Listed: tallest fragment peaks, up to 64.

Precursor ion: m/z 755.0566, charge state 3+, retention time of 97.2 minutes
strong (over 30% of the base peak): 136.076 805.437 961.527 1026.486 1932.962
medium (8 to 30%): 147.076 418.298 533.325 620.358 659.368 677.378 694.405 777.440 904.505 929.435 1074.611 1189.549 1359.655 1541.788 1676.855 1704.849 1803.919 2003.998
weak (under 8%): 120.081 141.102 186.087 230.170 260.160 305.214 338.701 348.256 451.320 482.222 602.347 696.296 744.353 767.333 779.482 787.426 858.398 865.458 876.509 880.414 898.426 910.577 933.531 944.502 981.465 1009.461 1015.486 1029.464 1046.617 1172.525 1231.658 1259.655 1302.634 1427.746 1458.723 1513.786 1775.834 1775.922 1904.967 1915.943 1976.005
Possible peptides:
#1 [TMTpro]-LDSGQVGLYPANYVEAIQ with a sodium ion in place of a proton (+21.982 Da); the site is not settled	90%
Protein match: Protein kinase C and casein kinase substrate in neurons 2 protein (Pacsin2, Q9QY17)
Protein positions: 471-488
Precursor neutral mass: 2262.148 Da
Interpreted peaks:
* 147.076 = y1
* 260.160 = y2
* 482.222 = y4
* 744.353 = y6
* 858.398 = y7
* 929.435 = y8
* 1026.486 = y9
* 1189.549 = y10
* 1302.634 = y11
* 1359.655 = y12
* 1458.723 = y13
* 418.298 = b1
* 533.325 = b2
* 620.358 = b3
* 677.378 = b4
* 805.437 = b5
* 904.505 = b6
* 961.527 = b7
* 1074.611 = b8
* 1932.962 = b15
* 2003.998 = b16
* 1009.461 = y9-NH3
* 1172.525 = y10-NH3
* 602.347 = b3-H2O
* 659.368 = b4-H2O
* 787.426 = b5-H2O
* 944.502 = b7-NH3
* 1915.943 = b15-NH3
* 777.440 = a5
* 876.509 = a6
* 933.531 = a7
* 1046.617 = a8
* 1904.967 = a15
* 1976.005 = a16
* 186.087 = int GQ
* 696.296 = int PANYVE[Cation:Na]
* 136.076 = Imm-Y
* 305.214 = tag ion

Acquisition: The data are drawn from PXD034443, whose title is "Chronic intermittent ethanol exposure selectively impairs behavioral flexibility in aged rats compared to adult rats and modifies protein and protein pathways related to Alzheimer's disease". organism=Rattus norvegicus. The sample: material: hippocampus; time: aged (70 weeks old at start); tmt mix: ethanol gavage and water gavage rats; fraction: 23. Digestion was done with trypsin. The spectra were recorded on Q Exactive HF.